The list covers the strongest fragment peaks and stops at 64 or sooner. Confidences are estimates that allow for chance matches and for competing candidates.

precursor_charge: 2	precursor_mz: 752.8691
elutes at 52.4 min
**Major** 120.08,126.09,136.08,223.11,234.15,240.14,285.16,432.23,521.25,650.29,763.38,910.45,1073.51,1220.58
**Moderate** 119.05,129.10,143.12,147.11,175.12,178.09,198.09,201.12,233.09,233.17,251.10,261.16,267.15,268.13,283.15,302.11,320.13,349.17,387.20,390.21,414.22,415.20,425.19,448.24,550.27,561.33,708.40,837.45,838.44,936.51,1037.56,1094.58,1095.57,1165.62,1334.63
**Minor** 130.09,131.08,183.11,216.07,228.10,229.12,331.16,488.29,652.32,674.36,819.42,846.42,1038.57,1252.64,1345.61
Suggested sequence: (ac)-KNFYFLEMNTR
Probability: 95%
PTMs: acetylation on the N-terminus; Molecular formula: C69H101N17O19S; Share of listed intensity explained: 52%; Bond coverage: 9 of 10; Precursor neutral mass: 1503.724 Da
What each peak is: y1+ at 175.12, y3+ at 390.21, y4+ at 521.25, y5+ at 650.29, y6+ at 763.38, y7+ at 910.45, y8+ at 1073.51, y9+ at 1220.58, y10+ at 1334.63, b2+ at 285.16, b3+ at 432.23, b2-H2O+ at 267.15, b2-NH3+ at 268.13, b3-H2O+ at 414.22, b3-NH3+ at 415.20, a1+ at 143.12, FL-CO internal at 233.17, FL internal at 261.16, NFY internal at 425.19, imm(F) at 120.08, imm(Y) at 136.08

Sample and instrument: Derived from Homo sapiens. Proteolysis: trypsin. Frag. method: HCD.